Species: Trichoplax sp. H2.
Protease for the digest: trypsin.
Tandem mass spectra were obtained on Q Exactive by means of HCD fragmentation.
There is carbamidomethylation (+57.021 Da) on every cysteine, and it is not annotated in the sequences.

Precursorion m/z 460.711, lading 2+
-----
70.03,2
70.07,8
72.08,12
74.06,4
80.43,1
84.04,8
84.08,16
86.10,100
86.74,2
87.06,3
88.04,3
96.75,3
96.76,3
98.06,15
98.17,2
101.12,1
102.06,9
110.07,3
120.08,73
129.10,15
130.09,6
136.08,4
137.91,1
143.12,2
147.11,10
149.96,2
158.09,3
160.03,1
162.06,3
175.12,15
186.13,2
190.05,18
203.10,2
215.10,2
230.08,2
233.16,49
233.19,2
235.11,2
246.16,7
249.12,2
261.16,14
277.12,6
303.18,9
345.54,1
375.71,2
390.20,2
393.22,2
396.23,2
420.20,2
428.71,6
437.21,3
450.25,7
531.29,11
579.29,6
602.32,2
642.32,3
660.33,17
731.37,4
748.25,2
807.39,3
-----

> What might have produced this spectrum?
(ac)-M(ox)ASQSPNK (98%)

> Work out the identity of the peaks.
| m/z | ion |
|---|---|
| 70.07 | imm(P) |
| 84.04 | imm(Q-NH3) |
| 84.08 | imm(K-NH3) |
| 87.06 | imm(N) |
| 129.10 | y1-H2O |
| 130.09 | y1-NH3 |
| 147.11 | y1 |
| 162.06 | a1 |
| 190.05 | b1 |
| 261.16 | y2 |
| 428.71 | p-CH4SO^2 |
| 642.32 | y6-H2O |
| 660.33 | y6 |
| 731.37 | y7 |

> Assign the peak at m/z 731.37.
The peak at m/z 731.37 belongs to y7, i.e. the last 7 residues (ASQSPNK), charge 1+.

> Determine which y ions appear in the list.
y1, y2, y6 and y7.

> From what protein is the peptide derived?
EF-hand domain-containing protein (TRIADDRAFT_52814, B3RKL5, Trichoplax adhaerens), residues 1 to 8.

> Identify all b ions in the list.
b1.